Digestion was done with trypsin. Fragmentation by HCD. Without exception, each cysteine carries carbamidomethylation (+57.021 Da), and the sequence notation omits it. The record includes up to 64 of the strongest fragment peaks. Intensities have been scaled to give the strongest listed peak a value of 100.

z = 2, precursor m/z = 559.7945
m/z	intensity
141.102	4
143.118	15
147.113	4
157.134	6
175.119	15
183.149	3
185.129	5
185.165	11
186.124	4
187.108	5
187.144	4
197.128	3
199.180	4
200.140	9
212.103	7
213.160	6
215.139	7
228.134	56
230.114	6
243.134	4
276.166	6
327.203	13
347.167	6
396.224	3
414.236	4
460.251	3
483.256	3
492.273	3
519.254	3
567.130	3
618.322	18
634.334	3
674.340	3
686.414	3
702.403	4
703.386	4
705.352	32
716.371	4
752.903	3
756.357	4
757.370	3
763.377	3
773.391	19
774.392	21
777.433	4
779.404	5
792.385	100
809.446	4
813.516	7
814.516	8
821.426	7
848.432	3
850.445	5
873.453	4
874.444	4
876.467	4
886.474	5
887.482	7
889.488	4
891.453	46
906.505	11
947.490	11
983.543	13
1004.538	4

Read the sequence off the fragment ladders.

Precursor neutral mass is 1117.574 Da (m/z 559.7945, charge state 2+).

y ladder, starting at 19.018 for water plus a proton, read from the C-terminus:
y1 175.119: +156.101 = R
y3 347.167: +172.048 = a gap that could be D + G
y4 460.251: +113.084 = L/I
y6 618.322: +158.071 = a gap that could be A + S, or G + T
y7 705.352: +87.030 = S
y8 792.385: +87.033 = S
y9 891.453: +99.068 = V
y10 1004.538: +113.085 = L/I
What remains between the final y ion and the whole peptide (MH+)? 114.04 = tentatively N, or G + G

b series, read from the N-terminus, beginning at a proton (1.007):
b2 228.134: +227.127 = a gap that could be A + R, or L/I + N, or Q + V
b3 327.203: +99.069 = V
b4 414.236: +87.033 = S

Combined: (114.04 Da)LVSS(158.071 Da)L(172.048 Da)R. These steps give only the mass of each gap. L = Leu or Ile.

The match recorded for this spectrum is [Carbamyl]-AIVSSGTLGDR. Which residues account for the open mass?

114.04: [Carbamyl]-A, 114.043 by calculation
158.071: GT, 158.069 by calculation
172.048: GD, 172.048 by calculation
The peptide's calculated mass is 1117.573 Da.

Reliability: 0.99
Fragment ions: 175.119 -> y1, 185.165 -> int. IV-CO, 187.108 -> int. VS, 187.144 -> int. TL-CO, 197.128 -> int. TL-H2O, 200.140 -> a2, 213.160 -> int. IV, 215.139 -> int. TL, 228.134 -> b2, 327.203 -> b3, 347.167 -> y3, 396.224 -> b4-H2O, 414.236 -> b4, 460.251 -> y4, 483.256 -> b5-H2O, 618.322 -> y6, 705.352 -> y7, 792.385 -> y8, 891.453 -> y9, 1004.538 -> y10